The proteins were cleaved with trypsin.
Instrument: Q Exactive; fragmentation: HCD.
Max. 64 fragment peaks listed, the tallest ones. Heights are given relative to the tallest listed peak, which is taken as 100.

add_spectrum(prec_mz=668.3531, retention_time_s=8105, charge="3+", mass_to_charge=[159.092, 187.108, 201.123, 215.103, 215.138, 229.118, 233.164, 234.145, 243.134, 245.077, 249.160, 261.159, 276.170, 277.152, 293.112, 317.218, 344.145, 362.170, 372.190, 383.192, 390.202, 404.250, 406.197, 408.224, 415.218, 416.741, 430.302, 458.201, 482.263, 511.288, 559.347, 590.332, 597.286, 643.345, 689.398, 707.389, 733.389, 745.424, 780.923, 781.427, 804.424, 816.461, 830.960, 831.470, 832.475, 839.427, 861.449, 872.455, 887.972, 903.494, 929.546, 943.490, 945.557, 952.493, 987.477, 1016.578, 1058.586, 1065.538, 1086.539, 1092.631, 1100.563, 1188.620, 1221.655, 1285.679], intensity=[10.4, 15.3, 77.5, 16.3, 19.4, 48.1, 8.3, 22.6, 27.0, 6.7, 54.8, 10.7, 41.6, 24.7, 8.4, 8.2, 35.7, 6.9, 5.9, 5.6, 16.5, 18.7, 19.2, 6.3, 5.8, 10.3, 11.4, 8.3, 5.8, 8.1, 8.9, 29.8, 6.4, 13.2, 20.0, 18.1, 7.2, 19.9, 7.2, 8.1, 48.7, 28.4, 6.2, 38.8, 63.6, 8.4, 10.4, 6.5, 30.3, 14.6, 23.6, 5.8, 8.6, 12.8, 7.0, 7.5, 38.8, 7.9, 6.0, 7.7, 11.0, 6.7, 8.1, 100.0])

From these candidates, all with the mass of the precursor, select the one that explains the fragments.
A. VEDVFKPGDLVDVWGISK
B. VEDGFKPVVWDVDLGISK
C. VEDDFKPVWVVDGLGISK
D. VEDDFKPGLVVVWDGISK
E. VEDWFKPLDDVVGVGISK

A

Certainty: secure
Assigned peaks:
159.092: immonium W
187.108: internal DV-CO
201.123: a2
215.103: internal DV
229.118: b2
234.145: y2
245.077: internal ED
276.170: internal FK
344.145: b3
362.170: internal DVF
383.192: internal PGDL
404.250: y4
458.201: internal DVWG
482.263: internal PGDLV
590.332: y5
597.286: internal PGDLVD
643.345: y12++
689.398: y6
707.389: y13++
780.923: y14++
781.427: y14++ M+1
804.424: y7
872.455: b8
887.972: y16++
903.494: y8
943.490: y17-H2O++
952.493: y17++
987.477: b9
1016.578: y9
1100.563: b10
1188.620: y11
1285.679: y12